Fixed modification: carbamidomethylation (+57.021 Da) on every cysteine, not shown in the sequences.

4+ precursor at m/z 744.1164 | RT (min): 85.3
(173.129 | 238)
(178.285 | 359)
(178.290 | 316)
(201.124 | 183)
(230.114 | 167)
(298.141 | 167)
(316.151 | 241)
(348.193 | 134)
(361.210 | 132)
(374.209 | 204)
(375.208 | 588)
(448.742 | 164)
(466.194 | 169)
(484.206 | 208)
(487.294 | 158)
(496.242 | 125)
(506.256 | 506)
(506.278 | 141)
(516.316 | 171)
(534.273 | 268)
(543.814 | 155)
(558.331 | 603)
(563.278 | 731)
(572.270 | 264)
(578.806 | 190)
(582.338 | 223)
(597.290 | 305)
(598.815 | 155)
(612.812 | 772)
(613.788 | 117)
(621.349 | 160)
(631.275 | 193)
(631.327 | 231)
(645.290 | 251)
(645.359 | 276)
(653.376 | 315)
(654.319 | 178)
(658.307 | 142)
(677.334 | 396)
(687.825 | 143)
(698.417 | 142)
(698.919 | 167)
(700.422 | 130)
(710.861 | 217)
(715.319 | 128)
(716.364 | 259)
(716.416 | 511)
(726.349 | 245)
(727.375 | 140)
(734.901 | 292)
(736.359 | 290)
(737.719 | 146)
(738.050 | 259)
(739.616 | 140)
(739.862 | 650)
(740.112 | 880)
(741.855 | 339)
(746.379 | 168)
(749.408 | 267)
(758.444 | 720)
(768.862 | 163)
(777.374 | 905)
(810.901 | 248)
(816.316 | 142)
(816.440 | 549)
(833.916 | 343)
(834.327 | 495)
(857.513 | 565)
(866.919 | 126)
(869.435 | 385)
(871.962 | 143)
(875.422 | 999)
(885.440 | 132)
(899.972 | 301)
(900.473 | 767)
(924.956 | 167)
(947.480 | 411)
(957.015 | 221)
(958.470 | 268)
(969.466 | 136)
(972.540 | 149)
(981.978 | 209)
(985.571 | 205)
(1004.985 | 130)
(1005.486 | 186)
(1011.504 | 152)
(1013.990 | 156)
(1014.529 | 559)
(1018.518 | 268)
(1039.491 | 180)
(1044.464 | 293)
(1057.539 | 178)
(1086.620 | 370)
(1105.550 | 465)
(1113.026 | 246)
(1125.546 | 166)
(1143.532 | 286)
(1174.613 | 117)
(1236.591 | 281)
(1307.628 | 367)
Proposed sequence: HRLDVQFDNVEEAIAMSAMYAANHLK
Conf.: firm, 99%
Calculated monoisotopic mass: 2972.4273 Da; Precursor mass error: +3.1 ppm; Share of listed intensity explained: 48%; Bond coverage: 17 of 25; Protein: Pyruvate kinase II (pykA, P21599); Residues: 352-377
Matched peaks: 582.338 -> y5, 653.376 -> y6, 816.440 -> y7, 947.480 -> y8, 1018.518 -> y9, 1105.550 -> y10, 1236.591 -> y11, 1307.628 -> y12, 654.319 -> y12++, 710.861 -> y13++, 746.379 -> y14++, 810.901 -> y15++, 875.422 -> y16++, 924.956 -> y17++, 981.978 -> y18++, 1039.491 -> y19++, 1113.026 -> y20++, 621.349 -> b5, 749.408 -> b6, 375.208 -> b6++, 448.742 -> b7++, 1011.504 -> b8, 506.256 -> b8++, 1125.546 -> b9, 563.278 -> b9++, 612.812 -> b10++, 677.334 -> b11++, 741.855 -> b12++, 777.374 -> b13++, 833.916 -> b14++, 869.435 -> b15++, 1013.990 -> b18++, 768.862 -> b13-NH3++, 969.466 -> b17-H2O++, 1004.985 -> b18-H2O++, 1005.486 -> b18-NH3++, 739.616 -> precursor-H2O++++, 739.862 -> precursor-NH3++++, 740.112 -> precursor-NH3++++ isotope

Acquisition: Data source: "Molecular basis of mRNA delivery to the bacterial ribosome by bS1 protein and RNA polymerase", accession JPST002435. Material from Escherichia coli was analysed. The sample: fraction: peptide SEC fraction 8. Proteins were proteolysed with trypsin. MS2 spectra: HCD, acquired on Orbitrap Fusion Lumos.